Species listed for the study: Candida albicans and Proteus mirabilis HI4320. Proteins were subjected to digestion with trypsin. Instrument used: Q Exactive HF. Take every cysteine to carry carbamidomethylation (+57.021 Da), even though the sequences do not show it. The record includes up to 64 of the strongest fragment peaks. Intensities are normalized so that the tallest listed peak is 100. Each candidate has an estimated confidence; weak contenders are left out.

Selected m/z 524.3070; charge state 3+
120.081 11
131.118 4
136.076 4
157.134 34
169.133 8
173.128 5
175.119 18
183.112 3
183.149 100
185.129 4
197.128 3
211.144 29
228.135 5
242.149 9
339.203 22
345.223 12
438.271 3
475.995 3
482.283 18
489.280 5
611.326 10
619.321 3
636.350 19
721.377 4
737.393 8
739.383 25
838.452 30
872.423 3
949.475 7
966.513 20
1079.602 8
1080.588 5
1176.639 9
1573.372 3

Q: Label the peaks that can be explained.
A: [(175.12, "y1"), (345.22, "y3"), (482.28, "y4"), (611.33, "y5"), (739.38, "y6"), (838.45, "y7"), (966.51, "y8"), (1079.60, "y9"), (1176.64, "y10"), (185.13, "b2"), (721.38, "y6-H2O"), (949.48, "y8-NH3"), (157.13, "a2"), (183.15, "internal IP-CO"), (211.14, "internal IP"), (228.14, "internal QV"), (242.15, "internal LQ"), (339.20, "internal PLQ"), (438.27, "internal PLQV")]

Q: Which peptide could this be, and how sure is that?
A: AIPIPLQVQEHGIR - 0.99
Probable second peptide in the scan: GGTTHLGLPVFNTVR (3+, m/z 523.62): y4 489.28, y5 636.35, b8 737.39, b11 1080.59